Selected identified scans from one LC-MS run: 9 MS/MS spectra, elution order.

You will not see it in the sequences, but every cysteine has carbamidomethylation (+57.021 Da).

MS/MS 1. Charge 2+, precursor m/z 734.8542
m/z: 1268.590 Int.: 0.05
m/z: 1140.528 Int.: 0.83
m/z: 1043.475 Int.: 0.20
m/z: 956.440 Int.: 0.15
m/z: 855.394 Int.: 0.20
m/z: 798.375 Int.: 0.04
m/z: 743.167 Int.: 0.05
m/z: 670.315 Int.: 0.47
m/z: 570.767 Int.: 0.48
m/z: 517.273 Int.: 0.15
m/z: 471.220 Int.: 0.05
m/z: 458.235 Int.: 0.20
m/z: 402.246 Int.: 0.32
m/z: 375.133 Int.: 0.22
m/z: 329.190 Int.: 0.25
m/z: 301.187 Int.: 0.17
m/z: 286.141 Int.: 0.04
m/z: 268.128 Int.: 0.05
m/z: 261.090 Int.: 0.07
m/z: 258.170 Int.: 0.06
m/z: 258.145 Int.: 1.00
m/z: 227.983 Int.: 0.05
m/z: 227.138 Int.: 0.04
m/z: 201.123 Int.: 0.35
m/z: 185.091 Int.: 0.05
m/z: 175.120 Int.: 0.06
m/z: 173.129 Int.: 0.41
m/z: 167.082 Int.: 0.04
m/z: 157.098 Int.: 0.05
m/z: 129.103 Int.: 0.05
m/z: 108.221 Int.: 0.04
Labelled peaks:
157.098  internal PS-28
167.082  internal PS-18
173.129  a2
175.120  y1
185.091  internal PS
201.123  b2
258.145  b3
268.128  internal PST-18
286.141  internal PST
329.190  y3
458.235  y4
471.220  internal PSTGQ
570.767  y11^2
670.315  y6
798.375  y7
855.394  y8
956.440  y9
1043.475  y10
1268.590  y13
Possible sequences:
  SLGAPSTGQPDEGPR: almost certain
Bond coverage: 11 of 14

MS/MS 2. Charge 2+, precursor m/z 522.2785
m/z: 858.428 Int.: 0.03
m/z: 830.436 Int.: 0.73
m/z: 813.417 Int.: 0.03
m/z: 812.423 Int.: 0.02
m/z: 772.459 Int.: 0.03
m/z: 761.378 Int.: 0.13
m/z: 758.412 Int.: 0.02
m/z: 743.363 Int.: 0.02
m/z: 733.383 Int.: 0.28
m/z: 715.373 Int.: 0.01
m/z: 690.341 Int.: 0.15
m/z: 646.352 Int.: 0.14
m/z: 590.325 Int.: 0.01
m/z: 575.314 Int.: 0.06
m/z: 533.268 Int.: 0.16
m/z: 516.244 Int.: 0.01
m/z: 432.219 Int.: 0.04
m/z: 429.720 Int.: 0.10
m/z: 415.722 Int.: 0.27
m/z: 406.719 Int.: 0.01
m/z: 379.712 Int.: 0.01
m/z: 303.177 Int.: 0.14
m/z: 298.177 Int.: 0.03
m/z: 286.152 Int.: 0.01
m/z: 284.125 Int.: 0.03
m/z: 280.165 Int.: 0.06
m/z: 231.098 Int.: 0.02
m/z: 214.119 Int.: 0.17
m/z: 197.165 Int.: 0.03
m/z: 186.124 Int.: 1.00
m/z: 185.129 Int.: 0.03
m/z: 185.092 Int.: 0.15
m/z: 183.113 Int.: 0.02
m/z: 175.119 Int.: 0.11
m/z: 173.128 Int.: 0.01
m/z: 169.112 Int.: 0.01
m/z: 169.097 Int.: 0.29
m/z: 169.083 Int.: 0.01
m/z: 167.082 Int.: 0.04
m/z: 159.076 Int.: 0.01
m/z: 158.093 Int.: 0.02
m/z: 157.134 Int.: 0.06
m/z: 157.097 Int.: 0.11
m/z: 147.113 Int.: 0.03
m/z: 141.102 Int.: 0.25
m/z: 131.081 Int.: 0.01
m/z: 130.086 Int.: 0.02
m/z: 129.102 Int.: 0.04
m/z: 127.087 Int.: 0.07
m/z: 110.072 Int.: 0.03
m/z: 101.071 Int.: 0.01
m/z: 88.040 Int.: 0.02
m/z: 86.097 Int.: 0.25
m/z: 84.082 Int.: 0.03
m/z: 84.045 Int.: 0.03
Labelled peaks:
84.045  imm(E-18)
86.097  imm(L/I)
101.071  imm(Q)
157.097  internal PS-28
158.093  y1-17
167.082  internal PS-18
175.119  y1
185.092  internal PS
186.124  a2
214.119  b2
231.098  internal TE
280.165  internal PSI-18
286.152  y2-17
298.177  internal PSI
303.177  y2
406.719  y7-18^2
415.722  y7^2
432.219  y3
516.244  y4-17
533.268  y4
646.352  y5
715.373  y6-18
733.383  y6
812.423  y7-18
813.417  y7-17
830.436  y7
Possible sequences:
  NVPSITEQR: almost certain
Bond coverage: 7 of 8

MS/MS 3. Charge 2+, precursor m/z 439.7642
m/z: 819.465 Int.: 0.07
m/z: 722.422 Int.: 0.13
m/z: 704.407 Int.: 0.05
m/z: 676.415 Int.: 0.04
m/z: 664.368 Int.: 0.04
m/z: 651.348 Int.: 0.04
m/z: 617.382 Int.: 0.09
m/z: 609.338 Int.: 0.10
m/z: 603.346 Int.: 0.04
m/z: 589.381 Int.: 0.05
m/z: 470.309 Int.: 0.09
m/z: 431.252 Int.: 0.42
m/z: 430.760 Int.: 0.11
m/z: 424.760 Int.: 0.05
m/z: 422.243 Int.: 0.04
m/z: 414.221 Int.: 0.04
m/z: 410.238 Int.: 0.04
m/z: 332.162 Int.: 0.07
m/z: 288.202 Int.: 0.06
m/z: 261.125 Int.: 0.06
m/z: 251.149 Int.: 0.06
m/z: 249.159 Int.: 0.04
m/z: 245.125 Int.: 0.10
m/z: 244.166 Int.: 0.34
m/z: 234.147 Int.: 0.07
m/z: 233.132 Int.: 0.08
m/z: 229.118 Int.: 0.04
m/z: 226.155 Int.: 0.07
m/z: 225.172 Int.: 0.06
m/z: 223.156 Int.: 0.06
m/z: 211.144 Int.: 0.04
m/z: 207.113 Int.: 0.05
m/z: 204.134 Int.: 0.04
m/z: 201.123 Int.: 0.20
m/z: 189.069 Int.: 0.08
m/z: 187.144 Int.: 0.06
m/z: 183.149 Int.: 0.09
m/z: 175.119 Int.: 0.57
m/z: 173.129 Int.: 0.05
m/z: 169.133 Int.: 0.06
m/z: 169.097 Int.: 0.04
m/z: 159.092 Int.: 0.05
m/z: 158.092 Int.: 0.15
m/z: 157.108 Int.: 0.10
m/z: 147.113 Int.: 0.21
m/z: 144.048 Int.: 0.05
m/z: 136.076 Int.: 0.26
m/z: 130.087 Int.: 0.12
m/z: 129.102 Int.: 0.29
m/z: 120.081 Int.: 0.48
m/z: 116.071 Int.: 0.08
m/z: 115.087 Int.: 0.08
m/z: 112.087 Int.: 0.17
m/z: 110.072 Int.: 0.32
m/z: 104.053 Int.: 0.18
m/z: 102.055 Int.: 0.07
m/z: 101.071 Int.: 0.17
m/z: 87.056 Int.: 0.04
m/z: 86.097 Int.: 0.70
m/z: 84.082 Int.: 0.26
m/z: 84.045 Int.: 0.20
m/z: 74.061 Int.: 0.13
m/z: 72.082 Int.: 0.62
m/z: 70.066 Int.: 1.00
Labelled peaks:
86.097  imm(L/I)
112.087  imm(R-17)
120.081  imm(F)
157.108  y1-18
158.092  y1-17
175.119  y1
245.125  y2-17
430.760  prec-18^2
431.252  prec-17^2
470.309  b4
589.381  a5
609.338  y5
617.382  b5
676.415  a6
704.407  b6
722.422  y6
Possible sequences:
  RLSLFSR: almost certain
Bond coverage: 5 of 6

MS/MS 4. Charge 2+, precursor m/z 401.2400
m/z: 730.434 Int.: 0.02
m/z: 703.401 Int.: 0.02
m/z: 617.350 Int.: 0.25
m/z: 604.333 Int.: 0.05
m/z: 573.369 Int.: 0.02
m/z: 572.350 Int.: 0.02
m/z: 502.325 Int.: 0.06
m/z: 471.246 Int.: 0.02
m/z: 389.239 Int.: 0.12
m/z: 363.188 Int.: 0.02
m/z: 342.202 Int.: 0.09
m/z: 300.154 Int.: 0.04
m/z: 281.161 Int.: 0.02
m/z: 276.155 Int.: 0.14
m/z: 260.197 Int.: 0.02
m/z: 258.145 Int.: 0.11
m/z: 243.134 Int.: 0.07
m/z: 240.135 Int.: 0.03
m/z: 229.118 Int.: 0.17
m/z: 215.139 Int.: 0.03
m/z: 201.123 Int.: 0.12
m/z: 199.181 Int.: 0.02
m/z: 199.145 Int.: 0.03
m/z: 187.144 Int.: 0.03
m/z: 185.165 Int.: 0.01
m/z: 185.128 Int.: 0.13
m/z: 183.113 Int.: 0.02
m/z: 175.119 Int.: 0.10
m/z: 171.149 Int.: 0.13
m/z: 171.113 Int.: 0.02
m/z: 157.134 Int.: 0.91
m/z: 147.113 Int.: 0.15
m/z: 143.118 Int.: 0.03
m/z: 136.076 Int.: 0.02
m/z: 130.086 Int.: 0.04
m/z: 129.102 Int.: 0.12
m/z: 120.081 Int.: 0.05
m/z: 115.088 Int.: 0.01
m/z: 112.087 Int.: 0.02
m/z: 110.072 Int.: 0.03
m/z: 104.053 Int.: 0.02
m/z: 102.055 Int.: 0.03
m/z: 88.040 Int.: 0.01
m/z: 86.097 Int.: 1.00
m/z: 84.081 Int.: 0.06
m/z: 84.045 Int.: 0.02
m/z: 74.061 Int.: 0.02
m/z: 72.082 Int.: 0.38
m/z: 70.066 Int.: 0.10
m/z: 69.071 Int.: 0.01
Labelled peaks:
84.045  imm(E-18)
84.081  imm(K-17)
86.097  imm(L/I)
88.040  imm(D)
102.055  imm(E)
129.102  y1-18
130.086  y1-17
147.113  y1
157.134  a2
185.128  b2
201.123  internal ID-28
215.139  internal LE-28
229.118  internal ID
243.134  internal LE
258.145  y2-18
276.155  y2
300.154  b3
342.202  internal IDI
389.239  y3
471.246  internal DILE
502.325  y4
617.350  y5
730.434  y6
Possible sequences:
  AIDILEK: almost certain
Bond coverage: 6 of 6

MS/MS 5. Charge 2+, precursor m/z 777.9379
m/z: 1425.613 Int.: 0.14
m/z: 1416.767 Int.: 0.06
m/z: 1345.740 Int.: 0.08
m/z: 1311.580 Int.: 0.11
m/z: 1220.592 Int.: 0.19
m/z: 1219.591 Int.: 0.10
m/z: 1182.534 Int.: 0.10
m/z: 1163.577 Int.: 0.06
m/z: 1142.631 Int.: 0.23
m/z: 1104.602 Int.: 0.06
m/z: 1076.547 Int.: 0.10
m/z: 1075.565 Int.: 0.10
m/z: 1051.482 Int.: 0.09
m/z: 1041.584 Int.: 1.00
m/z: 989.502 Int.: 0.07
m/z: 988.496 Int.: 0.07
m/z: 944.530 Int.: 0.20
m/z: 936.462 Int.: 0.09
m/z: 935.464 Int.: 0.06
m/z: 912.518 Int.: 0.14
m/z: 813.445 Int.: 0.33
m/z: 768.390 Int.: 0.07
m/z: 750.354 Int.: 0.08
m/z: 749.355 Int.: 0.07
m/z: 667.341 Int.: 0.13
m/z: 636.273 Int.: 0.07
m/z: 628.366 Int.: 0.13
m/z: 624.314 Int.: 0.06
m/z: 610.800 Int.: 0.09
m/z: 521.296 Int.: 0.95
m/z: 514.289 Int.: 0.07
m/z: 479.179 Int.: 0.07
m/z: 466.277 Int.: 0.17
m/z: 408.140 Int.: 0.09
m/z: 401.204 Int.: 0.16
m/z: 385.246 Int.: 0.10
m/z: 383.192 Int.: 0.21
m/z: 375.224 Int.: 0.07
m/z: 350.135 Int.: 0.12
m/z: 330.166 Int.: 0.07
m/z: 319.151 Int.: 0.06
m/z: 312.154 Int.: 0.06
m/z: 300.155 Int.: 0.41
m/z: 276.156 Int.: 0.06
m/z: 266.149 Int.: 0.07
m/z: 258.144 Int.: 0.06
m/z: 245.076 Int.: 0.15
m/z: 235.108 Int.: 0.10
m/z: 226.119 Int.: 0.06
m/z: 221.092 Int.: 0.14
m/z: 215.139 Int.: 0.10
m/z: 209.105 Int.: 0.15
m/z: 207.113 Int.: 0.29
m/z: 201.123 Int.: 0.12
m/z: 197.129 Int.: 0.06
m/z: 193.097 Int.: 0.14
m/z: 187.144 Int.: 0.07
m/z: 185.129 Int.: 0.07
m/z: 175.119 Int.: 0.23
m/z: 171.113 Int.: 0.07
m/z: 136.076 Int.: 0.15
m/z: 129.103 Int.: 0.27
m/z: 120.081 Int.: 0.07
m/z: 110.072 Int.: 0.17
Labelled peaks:
175.119  y1
185.129  b2
266.149  internal PPA
300.155  b3
312.154  internal DIT-18
330.166  internal DIT
401.204  internal ADIT
466.277  y4
514.289  b5
521.296  y11^2
628.366  y13^2
944.530  y10
1041.584  y11
1142.631  y12
Possible sequences:
  IADITPPAPAAAPPPR: highly likely
Bond coverage: 7 of 15

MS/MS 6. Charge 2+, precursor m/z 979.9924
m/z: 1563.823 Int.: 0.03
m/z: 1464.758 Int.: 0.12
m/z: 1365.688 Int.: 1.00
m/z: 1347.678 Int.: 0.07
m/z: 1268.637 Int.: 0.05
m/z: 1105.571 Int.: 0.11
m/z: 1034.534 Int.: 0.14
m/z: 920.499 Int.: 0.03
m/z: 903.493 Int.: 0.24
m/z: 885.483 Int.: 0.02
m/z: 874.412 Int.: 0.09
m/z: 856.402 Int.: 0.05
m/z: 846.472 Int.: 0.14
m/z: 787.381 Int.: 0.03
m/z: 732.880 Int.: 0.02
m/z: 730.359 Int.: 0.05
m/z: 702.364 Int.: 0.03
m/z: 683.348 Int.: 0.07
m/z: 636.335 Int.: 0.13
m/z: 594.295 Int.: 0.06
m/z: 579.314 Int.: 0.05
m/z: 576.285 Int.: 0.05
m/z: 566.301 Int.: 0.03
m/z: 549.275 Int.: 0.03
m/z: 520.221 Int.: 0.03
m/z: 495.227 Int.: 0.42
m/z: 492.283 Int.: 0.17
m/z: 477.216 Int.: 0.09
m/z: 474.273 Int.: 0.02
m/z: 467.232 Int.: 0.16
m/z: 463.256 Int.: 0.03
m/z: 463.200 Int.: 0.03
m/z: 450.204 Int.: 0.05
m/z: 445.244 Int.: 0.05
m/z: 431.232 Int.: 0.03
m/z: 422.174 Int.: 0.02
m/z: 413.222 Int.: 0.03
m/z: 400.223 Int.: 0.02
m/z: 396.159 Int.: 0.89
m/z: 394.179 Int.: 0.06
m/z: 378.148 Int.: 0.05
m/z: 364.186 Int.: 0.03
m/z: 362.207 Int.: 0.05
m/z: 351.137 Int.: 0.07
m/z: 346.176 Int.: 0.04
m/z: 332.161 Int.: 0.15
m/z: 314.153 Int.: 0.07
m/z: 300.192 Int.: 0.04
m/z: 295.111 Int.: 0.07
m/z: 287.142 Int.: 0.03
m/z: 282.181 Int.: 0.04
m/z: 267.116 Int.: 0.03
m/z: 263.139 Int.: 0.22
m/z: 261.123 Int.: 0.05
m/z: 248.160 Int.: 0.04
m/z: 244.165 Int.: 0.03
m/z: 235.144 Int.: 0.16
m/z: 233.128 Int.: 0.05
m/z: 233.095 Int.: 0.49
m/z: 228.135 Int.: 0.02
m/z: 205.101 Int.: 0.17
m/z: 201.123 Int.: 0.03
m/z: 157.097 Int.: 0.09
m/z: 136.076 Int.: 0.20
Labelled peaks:
136.076  imm(Y)
205.101  a2
233.095  b2
233.128  internal PY-28
235.144  internal YV-28
248.160  y2
261.123  internal PY
263.139  internal YV
267.116  internal MY-28
295.111  internal MY
332.161  internal PYA
346.176  internal PFT
362.207  internal YVV
378.148  b3-18
394.179  internal MYV
396.159  b3
431.232  internal VPYA
463.200  internal PYAM
467.232  a4
474.273  y4-18
477.216  b4-18
492.283  y4
495.227  b4
520.221  internal PYAMG
566.301  a5
576.285  b5-18
579.314  y5
594.295  b5
636.335  y6
683.348  y13^2
732.880  y14^2
846.472  y8
885.483  y9-18
903.493  y9
1034.534  y10
1105.571  y11
1268.637  y12
1347.678  y13-18
1365.688  y13
1464.758  y14
1563.823  y15
Possible sequences:
  TMYVVPYAMGPIGSPFTK: almost certain
Bond coverage: 13 of 17

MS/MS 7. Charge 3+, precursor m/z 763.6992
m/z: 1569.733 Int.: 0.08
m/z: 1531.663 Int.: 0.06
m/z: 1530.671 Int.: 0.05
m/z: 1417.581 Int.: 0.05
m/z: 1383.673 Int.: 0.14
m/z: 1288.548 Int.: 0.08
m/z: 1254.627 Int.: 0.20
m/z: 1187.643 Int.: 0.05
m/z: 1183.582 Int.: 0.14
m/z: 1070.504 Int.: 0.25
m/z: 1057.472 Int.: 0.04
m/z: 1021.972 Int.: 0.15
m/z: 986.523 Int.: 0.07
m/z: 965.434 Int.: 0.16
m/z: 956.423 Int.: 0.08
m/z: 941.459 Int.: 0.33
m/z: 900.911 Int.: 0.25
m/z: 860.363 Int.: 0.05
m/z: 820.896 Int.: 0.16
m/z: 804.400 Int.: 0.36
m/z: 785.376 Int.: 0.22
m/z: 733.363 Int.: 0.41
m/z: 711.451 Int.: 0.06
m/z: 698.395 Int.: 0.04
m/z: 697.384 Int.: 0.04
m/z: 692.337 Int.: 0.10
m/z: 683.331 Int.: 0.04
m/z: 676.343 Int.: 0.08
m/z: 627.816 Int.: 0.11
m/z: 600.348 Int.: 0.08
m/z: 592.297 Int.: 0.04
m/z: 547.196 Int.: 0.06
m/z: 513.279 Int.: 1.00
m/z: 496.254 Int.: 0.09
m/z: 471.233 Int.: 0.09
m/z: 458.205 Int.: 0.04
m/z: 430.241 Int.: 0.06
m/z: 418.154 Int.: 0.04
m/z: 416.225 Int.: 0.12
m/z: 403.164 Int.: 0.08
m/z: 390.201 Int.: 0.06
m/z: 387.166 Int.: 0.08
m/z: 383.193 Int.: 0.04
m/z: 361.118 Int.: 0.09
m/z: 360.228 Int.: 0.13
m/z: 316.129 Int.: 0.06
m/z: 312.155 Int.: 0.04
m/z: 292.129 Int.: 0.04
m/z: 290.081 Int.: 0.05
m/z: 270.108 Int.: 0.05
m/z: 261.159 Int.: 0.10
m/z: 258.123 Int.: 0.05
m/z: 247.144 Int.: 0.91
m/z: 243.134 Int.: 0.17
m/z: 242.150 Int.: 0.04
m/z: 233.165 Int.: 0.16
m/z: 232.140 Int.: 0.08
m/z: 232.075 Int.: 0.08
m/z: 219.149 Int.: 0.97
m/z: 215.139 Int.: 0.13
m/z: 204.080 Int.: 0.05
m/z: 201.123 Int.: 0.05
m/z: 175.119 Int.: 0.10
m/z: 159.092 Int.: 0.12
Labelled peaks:
159.092  imm(W)
175.119  y1
204.080  internal CA-28
215.139  internal LE-28
219.149  a2
232.075  internal CA
232.140  y2
233.165  internal FL-28
243.134  internal LE
247.144  b2
258.123  internal AW
261.159  internal FL
290.081  internal EC
292.129  internal AGY
316.129  internal WE
360.228  b3
361.118  internal ECA
387.166  internal AWE
390.201  internal FLE
403.164  internal LEC
416.225  y4
418.154  internal CAW
458.205  internal AWEA
471.233  y9^2
496.254  y5-17
513.279  y5
547.196  internal ECAW
592.297  y11^2
627.816  y12^2
676.343  y6
683.331  y13-18^2
692.337  y13^2
733.363  y7
785.376  y14^2
804.400  y8
820.896  y15^2
900.911  y16^2
941.459  y9
956.423  y17-18^2
965.434  y17^2
1021.972  y18^2
1070.504  y10
1183.582  y11
1254.627  y12
1383.673  y13
1569.733  y14
Possible sequences:
  VFLECAWEALEHAGYPPSGR: almost certain
Bond coverage: 17 of 19

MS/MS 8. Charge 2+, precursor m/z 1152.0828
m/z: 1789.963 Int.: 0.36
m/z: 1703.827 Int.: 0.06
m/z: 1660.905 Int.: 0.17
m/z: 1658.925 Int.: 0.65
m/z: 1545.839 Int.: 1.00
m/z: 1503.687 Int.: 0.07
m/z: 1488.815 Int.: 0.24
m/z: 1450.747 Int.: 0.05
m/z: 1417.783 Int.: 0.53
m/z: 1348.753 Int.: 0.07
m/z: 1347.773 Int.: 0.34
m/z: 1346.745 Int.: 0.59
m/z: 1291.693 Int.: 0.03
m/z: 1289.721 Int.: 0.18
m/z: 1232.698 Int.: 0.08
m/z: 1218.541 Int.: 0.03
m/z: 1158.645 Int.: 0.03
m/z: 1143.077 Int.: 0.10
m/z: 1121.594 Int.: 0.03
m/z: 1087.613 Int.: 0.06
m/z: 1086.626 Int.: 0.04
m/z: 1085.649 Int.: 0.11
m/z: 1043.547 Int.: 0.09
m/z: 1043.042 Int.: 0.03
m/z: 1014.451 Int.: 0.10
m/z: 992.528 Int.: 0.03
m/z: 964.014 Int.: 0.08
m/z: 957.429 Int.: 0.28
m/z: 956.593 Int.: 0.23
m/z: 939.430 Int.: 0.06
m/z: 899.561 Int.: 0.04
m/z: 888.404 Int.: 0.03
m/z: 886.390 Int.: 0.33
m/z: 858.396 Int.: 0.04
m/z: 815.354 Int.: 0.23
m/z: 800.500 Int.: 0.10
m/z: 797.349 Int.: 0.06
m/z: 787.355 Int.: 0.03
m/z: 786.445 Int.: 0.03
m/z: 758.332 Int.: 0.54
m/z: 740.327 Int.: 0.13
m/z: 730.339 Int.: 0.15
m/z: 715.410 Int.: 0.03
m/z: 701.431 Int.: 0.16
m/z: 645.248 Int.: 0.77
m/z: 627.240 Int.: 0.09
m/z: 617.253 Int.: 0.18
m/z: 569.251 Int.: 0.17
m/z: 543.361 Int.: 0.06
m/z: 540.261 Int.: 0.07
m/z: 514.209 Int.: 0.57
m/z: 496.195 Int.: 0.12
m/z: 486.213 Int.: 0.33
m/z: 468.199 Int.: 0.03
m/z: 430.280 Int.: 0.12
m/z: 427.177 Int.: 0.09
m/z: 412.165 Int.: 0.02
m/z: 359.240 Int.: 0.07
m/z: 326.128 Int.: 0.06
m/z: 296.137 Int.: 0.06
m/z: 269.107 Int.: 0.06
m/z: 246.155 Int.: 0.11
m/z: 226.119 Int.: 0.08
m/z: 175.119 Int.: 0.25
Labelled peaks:
175.119  y1
246.155  y2
269.107  internal HM
296.137  internal TGH
326.128  internal GHM
359.240  y3
427.177  internal MTGH
430.280  y4
486.213  a5
496.195  b5-18
514.209  b5
543.361  y5
617.253  a6
627.240  b6-18
645.248  b6
701.431  y7
730.339  a7
740.327  b7-18
758.332  b7
787.355  a8
797.349  b8-18
800.500  y8
815.354  b8
858.396  a9
886.390  b9
899.561  y9
956.593  y10
957.429  b10
964.014  y20^2
992.528  y21^2
1014.451  b11
1043.042  y22^2
1143.077  prec-18^2
1218.541  b13
1232.698  y12
1289.721  y13
1346.745  y14
1417.783  y15
1488.815  y16
1545.839  y17
1658.925  y18
1789.963  y19
Possible sequences:
  SMTGHMLGAAGGFEGVVSALALAR: almost certain
Bond coverage: 21 of 23

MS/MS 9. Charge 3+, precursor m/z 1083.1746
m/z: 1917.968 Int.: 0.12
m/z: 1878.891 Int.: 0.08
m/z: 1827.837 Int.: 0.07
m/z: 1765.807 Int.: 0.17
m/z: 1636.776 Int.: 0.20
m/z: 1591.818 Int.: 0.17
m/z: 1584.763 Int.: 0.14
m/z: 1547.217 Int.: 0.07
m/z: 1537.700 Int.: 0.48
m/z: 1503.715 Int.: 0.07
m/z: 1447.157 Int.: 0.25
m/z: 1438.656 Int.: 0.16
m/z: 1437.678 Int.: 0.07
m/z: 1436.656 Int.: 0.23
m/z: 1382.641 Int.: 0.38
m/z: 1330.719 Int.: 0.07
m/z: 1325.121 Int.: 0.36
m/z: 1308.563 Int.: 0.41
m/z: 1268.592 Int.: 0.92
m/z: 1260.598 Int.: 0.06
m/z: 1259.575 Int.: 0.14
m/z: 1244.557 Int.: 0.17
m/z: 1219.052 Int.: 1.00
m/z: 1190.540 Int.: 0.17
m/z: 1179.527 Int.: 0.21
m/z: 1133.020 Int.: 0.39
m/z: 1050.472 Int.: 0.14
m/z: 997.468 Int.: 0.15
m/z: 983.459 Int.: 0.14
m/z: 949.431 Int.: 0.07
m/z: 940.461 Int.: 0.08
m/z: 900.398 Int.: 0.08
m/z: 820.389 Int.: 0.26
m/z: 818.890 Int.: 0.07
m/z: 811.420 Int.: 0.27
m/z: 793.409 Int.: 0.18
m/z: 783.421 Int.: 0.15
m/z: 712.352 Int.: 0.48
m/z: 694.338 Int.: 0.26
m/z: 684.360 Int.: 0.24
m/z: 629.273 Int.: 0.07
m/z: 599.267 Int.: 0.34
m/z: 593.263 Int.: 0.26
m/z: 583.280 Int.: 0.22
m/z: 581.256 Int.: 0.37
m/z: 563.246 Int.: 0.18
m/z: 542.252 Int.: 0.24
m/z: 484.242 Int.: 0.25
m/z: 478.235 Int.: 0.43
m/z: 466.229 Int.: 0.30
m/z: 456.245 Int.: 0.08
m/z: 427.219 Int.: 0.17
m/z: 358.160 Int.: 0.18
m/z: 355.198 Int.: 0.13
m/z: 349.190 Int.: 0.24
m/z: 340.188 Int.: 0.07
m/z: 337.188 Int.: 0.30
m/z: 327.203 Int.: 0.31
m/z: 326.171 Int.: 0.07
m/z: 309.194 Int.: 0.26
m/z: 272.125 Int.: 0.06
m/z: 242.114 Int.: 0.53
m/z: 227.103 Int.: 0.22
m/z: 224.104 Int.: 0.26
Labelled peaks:
224.104  b3-18
242.114  b3
272.125  internal VGD
327.203  a4
337.188  b4-18
349.190  y3
355.198  b4
358.160  internal LED
427.219  internal PSLE
456.245  a5
466.229  b5-18
478.235  y4
484.242  b5
581.256  b6-18
593.263  y5
599.267  b6
684.360  a7
694.338  b7-18
712.352  b7
783.421  a8
793.409  b8-18
811.420  b8
818.890  y14^2
820.389  y7
949.431  y8
983.459  b10
997.468  y17^2
1050.472  y9
1133.020  y20^2
1179.527  y10
1190.540  y21^2
1219.052  y22^2
1259.575  y23-18^2
1268.592  y23^2
1308.563  y11
1325.121  y24^2
1382.641  y25^2
1436.656  y12
1438.656  y26-17^2
1447.157  y26^2
1503.715  y27^2
1537.700  y13
1547.217  y28^2
1636.776  y14
1765.807  y15
1878.891  y16
Possible sequences:
  GPSLEDIVGDVGDDIEVTKEETENIDEMAK: almost certain
Bond coverage: 23 of 29

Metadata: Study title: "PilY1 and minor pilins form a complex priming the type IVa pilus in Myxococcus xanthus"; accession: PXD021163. Sample from Myxococcus xanthus DK 1622. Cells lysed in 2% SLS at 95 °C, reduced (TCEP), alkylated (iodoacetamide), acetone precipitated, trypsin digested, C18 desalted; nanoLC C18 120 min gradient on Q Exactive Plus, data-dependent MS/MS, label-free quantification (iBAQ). The sample: strain: DK1622 derivative. The protease used was trypsin.